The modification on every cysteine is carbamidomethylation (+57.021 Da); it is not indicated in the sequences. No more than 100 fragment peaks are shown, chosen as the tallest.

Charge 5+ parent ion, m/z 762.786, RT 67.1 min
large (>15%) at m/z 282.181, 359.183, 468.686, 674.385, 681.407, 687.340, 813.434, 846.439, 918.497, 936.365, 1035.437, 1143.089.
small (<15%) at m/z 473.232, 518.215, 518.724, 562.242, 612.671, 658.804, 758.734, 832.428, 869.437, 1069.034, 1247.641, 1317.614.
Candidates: {"HHGETVCDVPLAPLFDDAPLYDRPWVQPALQPR": "highly likely, 90%"}
Molecular formula: C173H257N47O49S
Monoisotopic mass: 3808.8784 Da
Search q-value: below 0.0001
Precursor neutral mass: 3808.894 Da
Marked peaks:
282.181	int(PLA)
468.686	b8(2+)
518.215	b9(2+)
562.242	b5
612.671	y15(3+)
658.804	b12(2+)
674.385	y11(2+)
681.407	y6
813.434	y13(2+)
918.497	y15(2+)
936.365	b8
1035.437	b9
1069.034	y18(2+)
1247.641	y21(2+)

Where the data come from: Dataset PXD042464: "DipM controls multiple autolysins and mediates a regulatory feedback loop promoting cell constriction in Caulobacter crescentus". Species: Caulobacter vibrioides. Experimental condition: strain: NA1000 derivative; material: cells; extract: anti-FLAG co-immunoprecipitation after formaldehyde crosslinking. Cleaved with trypsin. Instrument and fragmentation method: Q Exactive Plus, HCD.